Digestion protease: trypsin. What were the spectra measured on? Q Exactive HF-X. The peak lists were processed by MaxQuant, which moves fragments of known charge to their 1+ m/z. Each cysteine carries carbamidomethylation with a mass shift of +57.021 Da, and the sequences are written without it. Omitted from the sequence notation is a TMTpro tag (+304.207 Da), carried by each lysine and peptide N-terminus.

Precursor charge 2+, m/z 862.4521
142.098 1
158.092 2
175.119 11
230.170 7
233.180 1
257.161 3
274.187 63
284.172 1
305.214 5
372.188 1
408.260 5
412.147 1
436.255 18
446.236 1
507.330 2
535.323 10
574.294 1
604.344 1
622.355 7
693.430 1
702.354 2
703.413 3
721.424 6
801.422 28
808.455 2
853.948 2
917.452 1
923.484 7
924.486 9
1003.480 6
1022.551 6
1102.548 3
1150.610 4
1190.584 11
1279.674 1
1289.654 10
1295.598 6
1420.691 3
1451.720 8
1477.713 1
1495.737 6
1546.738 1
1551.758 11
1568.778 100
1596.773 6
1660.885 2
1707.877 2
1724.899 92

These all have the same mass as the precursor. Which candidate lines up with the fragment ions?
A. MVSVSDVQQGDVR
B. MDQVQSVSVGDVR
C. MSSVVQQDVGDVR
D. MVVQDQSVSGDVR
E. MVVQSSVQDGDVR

A, that is, MVSVSDVQQGDVR. Matches (b and y ions) = 16 for A, 4 for B, 5 for C, 5 for D and 5 for E.

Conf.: 99%
Peak labels: {"y1": 175.12, "y2": 274.19, "y4": 446.24, "y5": 574.29, "y6": 702.35, "y7": 801.42, "y9": 1003.48, "y10": 1102.55, "b1": 436.26, "b2": 535.32, "b3": 622.36, "b4": 721.42, "b5": 808.46, "b6": 923.48, "b7": 1022.55, "b8": 1150.61, "y1-NH3": 158.09, "y2-NH3": 257.16, "y3-NH3": 372.19, "b3-H2O": 604.34, "b4-H2O": 703.41, "a1": 408.26, "a2": 507.33, "a4": 693.43, "cleaved tag": 305.21}